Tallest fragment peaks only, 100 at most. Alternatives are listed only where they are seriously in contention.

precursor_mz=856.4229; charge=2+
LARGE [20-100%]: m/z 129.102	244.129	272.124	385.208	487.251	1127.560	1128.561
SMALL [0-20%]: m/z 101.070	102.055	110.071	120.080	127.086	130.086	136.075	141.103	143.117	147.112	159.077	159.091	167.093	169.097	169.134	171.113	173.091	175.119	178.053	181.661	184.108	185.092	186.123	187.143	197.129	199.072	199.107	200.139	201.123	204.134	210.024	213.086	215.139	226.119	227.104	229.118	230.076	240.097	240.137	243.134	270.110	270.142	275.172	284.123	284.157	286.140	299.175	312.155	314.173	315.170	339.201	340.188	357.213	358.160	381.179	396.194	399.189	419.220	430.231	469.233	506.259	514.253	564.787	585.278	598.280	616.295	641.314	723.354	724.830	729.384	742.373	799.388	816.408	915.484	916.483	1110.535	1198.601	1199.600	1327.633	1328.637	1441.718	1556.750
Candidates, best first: {"(+57.02)-VDIEAPDVSIEGPEGK": 0.65, "VD(+57.02)IEAPDVSIEGPEGK": 0.10, "none of these": 0.25}
Observed mass: 1710.831 Da
Explained peaks, taking the likeliest candidate:
272.12: b2
129.10: a1
487.25: y5
1127.56: y11
385.21: b3
244.13: a2
514.25: b4
616.30: y6
816.41: y8
243.13: int IE
430.23: y4
213.09: int PD
312.16: int PDV
1198.60: y12
915.48: y9
729.38: y7
598.28: y6-H2O
204.13: y2
1327.63: y13
284.12: int APD
357.21: a3
314.17: int IEA
201.12: int SI
215.14: int IE-CO
469.23: y5-H2O
399.19: int PDVS
199.11: int PE-CO
227.10: int PE
147.11: y1
1110.54: y11-NH3
315.17: y3-H2O
229.12: int DI
641.31: int PDVSIE
186.12: y2-H2O
585.28: b5
799.39: y8-NH3
141.10: int AP-CO
185.09: int PD-CO
102.06: imm E
358.16: int DIE
169.10: int AP
130.09: y1-NH3

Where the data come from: The sample derives from Mus musculus. The proteins underwent trypsin digestion. Mass spectrometer Orbitrap Eclipse, fragmentation HCD.